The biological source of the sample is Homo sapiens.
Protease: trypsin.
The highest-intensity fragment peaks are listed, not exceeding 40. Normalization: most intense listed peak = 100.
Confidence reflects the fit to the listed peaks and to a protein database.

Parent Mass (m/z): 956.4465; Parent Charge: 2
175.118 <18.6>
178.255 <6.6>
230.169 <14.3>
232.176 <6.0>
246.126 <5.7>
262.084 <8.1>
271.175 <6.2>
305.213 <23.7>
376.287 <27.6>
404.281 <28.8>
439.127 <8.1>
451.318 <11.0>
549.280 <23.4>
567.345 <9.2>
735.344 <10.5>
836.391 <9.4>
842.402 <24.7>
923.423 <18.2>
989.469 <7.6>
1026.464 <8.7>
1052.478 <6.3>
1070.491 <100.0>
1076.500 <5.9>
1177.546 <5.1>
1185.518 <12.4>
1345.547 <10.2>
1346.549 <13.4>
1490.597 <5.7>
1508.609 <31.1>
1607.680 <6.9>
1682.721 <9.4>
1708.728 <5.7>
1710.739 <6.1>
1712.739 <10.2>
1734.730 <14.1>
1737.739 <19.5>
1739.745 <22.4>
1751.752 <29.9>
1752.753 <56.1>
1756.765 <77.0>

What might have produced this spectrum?
(+304.21)-VYC(+57.02)DFSTGETC(+57.02)IR, probability 0.99

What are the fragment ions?
y1+	175.118
internal TC(+57.02)	262.084
y2-NH3+	271.175
whole tag	305.213
a1+	376.287
b1+	404.281
internal YC(+57.02)D	439.127
y4+	549.280
b2+	567.345
y6+	735.344
y7+	836.391
b4+	842.402
y8+	923.423
b5+	989.469
y9-H2O+	1052.478
y9+	1070.491
b6+	1076.500
b7+	1177.546
y10+	1185.518
y11+	1345.547
y11+ M+1	1346.549
y12-H2O+	1490.597
y12+	1508.609